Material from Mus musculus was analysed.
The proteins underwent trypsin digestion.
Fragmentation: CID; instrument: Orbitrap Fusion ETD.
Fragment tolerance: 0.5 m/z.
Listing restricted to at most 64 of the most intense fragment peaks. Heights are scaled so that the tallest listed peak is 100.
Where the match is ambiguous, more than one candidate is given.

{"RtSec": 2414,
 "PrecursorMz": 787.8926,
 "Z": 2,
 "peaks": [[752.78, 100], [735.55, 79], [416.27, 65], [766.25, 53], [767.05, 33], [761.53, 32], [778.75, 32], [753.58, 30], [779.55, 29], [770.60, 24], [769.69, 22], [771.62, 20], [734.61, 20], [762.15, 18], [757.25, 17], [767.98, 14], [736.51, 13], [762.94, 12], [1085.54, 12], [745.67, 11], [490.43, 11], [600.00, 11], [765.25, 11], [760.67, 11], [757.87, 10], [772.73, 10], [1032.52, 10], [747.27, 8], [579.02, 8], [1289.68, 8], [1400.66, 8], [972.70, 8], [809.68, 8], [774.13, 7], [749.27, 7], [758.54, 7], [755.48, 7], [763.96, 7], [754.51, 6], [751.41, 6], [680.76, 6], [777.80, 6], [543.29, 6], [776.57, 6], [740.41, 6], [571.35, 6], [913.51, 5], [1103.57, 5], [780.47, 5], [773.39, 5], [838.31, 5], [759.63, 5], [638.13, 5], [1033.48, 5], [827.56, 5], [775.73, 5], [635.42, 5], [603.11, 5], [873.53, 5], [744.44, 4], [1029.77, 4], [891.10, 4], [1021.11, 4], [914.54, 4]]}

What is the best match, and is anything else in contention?
SRLGEHEFEALMR
Estimated confidence: 99%
Alternatives: none in contention

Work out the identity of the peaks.
| m/z | ion |
|---|---|
| 490.43 | y4 |
| 543.29 | b5 |
| 579.02 | b10^2+ |
| 735.55 | y12-H2O^2+ |
| 744.44 | y12^2+ |
| 766.25 | y6 |
| 767.05 | y6 isotope |
| 778.75 | precursor-H2O^2+ |
| 1032.52 | y8 |
| 1033.48 | y8 isotope |
| 1085.54 | b9 |
| 1400.66 | b12 |